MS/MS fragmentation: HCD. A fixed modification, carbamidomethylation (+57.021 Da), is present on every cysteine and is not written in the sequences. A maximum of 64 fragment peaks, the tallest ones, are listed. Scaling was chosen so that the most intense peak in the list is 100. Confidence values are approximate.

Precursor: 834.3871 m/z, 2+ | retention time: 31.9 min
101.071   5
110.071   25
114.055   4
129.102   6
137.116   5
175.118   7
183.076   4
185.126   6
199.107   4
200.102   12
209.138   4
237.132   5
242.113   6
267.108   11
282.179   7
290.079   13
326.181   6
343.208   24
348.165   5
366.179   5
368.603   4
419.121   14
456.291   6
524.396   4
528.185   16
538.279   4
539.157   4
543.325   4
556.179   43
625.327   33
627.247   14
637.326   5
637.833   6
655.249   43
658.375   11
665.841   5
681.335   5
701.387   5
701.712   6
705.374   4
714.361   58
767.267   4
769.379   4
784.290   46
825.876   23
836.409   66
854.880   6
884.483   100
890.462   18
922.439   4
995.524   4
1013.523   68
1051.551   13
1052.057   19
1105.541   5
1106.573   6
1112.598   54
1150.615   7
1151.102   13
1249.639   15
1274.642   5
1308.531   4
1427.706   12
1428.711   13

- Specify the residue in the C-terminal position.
  Arginine, i.e. R.

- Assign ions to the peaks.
  110.071: imm. H | 175.118: y1 | 209.138: internal HV-28 | 237.132: internal HV | 267.108: internal EH | 282.179: internal LPA | 290.079: b2 | 326.181: y3-17 | 343.208: y3 | 419.121: b3 | 456.291: y4 | 528.185: a4 | 556.179: b4 | 625.327: y11^2 | 655.249: b5 | 681.335: y12-17^2 | 784.290: b6 | 825.876: prec-17^2 | 884.483: y8 | 1013.523: y9 | 1112.598: y10 | 1249.639: y11

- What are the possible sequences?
  CEEHVEPETTLPAR
Confidence in the match: 0.99
Other candidates: none in contention

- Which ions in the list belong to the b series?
  b2, b3, b4, b5 and b6.